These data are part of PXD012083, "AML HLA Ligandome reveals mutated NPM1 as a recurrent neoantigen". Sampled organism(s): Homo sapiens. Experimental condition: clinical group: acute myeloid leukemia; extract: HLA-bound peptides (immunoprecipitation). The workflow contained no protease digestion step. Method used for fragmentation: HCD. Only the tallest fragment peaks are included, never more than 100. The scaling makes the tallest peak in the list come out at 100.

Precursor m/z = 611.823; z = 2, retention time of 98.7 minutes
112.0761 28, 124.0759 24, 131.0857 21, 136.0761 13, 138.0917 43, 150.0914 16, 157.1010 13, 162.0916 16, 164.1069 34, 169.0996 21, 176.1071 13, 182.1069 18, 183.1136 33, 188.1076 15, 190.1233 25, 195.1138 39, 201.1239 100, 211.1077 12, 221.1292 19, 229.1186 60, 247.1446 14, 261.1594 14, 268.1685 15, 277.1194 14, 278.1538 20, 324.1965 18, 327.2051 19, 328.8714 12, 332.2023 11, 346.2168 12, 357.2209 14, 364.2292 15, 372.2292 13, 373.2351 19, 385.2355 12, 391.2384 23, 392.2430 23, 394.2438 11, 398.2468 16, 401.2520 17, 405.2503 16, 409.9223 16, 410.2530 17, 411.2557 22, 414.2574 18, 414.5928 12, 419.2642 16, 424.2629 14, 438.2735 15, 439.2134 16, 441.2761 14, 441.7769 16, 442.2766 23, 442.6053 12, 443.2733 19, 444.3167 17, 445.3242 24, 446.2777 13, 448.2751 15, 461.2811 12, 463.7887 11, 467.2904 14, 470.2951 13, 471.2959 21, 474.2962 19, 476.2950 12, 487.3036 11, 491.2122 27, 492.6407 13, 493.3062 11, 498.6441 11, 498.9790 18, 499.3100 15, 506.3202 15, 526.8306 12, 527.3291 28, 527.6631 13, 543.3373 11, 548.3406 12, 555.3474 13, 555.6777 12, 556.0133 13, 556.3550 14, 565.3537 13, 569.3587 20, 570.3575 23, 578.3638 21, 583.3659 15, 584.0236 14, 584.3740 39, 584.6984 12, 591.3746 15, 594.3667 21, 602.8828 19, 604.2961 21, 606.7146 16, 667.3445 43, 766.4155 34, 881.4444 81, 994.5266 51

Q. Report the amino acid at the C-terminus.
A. K = lysine.

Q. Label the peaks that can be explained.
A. a(2) (201.1239) | b(2)-H2O (211.1077) | b(2) (229.1186) | y(2) (278.1538) | b(3)-H2O (324.1965) | y(3) (391.2384) | b(4)-H2O (439.2134) | internal DVFE (491.2122) | y(5) (667.3445) | y(6) (766.4155) | y(7) (881.4444) | y(8) (994.5266)

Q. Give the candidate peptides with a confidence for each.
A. EVIDVFEIMK, probability 99%

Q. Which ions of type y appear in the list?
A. y2, y3, y5, y6, y7 and y8.

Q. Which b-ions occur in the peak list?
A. b2.